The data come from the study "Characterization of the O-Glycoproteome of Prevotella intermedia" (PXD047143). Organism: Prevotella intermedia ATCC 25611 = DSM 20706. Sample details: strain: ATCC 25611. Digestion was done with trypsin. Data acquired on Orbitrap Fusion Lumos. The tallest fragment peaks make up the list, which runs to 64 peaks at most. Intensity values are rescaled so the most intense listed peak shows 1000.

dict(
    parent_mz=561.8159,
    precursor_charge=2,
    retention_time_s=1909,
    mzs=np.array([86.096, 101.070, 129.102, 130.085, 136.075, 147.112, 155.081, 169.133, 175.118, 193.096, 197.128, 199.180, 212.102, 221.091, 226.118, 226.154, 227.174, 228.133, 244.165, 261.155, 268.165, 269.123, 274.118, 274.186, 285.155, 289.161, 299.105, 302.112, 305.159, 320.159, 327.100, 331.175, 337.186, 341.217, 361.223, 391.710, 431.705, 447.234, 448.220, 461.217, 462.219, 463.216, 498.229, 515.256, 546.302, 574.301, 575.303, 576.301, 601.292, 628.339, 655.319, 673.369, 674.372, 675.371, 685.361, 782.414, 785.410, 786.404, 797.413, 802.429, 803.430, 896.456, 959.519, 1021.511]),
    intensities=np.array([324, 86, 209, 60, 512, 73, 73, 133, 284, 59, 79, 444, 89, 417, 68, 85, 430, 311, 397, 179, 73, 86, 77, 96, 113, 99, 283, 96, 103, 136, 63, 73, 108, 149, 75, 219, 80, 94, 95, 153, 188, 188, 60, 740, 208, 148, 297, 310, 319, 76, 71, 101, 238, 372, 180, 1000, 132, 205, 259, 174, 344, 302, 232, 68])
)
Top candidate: ILNPGIPENR
Conf.: near certain, 99%
PTMs: none
Precursor error: -1.8 ppm
Share of listed intensity explained: 35%
Bonds covered: 7 of 9
Precursor neutral mass: 1121.617 Da
Peaks accounted for:
* 86.096 = imm(L/I)
* 175.118 = y1
* 199.180 = a2
* 227.174 = b2
* 268.165 = int(PGI)
* 269.123 = int(NPG)
* 289.161 = y2
* 341.217 = b3
* 391.710 = y7^2+
* 498.229 = y4-NH3
* 515.256 = y4
* 628.339 = y5
* 685.361 = y6
* 782.414 = y7
* 896.456 = y8
Another precursor seems to contribute: YGVQVIGC[+57.0215]PK [z=2] - y1 147.112, b2 221.091, y2 244.165, b3 320.159, b4 448.220, y4 461.217, y5 574.301, y6 673.369